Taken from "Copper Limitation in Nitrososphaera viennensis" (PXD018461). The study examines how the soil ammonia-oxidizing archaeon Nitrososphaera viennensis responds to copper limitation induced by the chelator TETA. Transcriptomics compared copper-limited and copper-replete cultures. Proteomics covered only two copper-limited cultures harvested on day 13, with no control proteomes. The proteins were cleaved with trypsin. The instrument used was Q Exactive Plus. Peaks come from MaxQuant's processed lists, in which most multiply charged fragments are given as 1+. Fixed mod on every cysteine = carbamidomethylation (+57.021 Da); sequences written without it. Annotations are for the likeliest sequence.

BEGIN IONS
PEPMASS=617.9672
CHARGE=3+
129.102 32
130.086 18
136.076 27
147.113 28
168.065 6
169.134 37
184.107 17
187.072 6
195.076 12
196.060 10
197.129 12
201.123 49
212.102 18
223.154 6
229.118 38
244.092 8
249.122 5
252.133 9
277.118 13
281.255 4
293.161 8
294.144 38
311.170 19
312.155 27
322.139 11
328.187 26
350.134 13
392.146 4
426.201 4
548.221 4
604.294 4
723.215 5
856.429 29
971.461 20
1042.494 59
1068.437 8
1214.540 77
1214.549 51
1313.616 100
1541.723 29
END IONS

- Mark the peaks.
  147.113  y1 +K
856.429  y6
971.461  y7 +D
1042.494  y8 +A
1214.540  y10 +GD
1313.616  y11 +V
1541.723  y13 +DI
212.102  b2 +NP
311.170  b3 +V
426.201  b4 +D
129.102  y1-H2O
130.086  y1-NH3
195.076  b2-NH3
293.161  b3-H2O
294.144  b3-NH3
184.107  a2
169.134  internal PV-CO
187.072  internal DA
197.129  internal PV
201.123  internal DI-CO
229.118  internal DI
244.092  internal GDA
249.122  internal FE-CO
277.118  internal FE
312.155  internal PVD
328.187  internal VDI
350.134  internal ADY
136.076  immonium Y

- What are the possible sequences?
  NPVDIVGDADYNRFEK (99%)

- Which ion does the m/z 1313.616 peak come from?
  mz=1313.616; ion=y11; description=the last 11 residues (VGDADYNRFEK), charge 1+

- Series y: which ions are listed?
  y1, y6, y7, y8, y10, y11 and y13.

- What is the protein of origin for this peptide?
  Acetyl-CoA synthetase (ADP-forming) (NVIE_024650, A0A060HJJ1), residues 348 to 363.